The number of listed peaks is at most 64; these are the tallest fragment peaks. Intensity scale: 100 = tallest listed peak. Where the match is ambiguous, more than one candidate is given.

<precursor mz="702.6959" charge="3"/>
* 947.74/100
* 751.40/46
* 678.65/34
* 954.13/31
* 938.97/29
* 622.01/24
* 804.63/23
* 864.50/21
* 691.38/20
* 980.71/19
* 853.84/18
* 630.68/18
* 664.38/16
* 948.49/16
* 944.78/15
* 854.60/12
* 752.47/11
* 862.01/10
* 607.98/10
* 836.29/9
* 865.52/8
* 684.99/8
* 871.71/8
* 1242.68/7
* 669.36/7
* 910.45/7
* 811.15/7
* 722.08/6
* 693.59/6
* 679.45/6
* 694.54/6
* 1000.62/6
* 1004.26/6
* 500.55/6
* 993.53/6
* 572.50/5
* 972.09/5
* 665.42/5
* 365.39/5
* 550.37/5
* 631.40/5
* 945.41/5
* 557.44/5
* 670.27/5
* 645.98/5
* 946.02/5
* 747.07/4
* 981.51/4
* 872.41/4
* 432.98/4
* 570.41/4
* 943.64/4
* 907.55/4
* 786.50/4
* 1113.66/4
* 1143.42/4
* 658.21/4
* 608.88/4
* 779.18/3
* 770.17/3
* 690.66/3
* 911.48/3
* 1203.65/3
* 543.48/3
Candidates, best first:
#1 VIGDTGDKVDIELSNNAFAK (confidence 0.99)
Mods: none; Molecular formula: C91H148N24O33; Calculated mass: 2105.0641 Da; Matched intensity: 55%; Cleavages seen: 16 of 19; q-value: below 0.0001; Stretches of unproven order: G3-T5, V9-D10
What each peak is: [(365.39, "y3"), (543.48, "b6"), (550.37, "y5"), (557.44, "b11(2+)"), (622.01, "b12(2+)"), (658.21, "b7"), (664.38, "y6"), (665.42, "y6 13C"), (678.65, "b13(2+)"), (722.08, "b14(2+)"), (751.40, "y7"), (752.47, "y7 13C"), (786.50, "b8"), (811.15, "y15(2+)"), (836.29, "b16(2+)"), (864.50, "y8"), (865.52, "y8 13C"), (871.71, "b17(2+)"), (944.78, "b18(2+)"), (947.74, "y18(2+)"), (980.71, "b19(2+)"), (993.53, "y9"), (1000.62, "b10"), (1004.26, "y19(2+)"), (1113.66, "b11"), (1242.68, "b12")]

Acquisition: The study's record names Bathymodiolus thermophilus and Bathymodiolus azoricus. Conditions of this sample: material: gill tissue. Digested with trypsin. Fragments were measured at unit resolution, so match them within 0.5 m/z.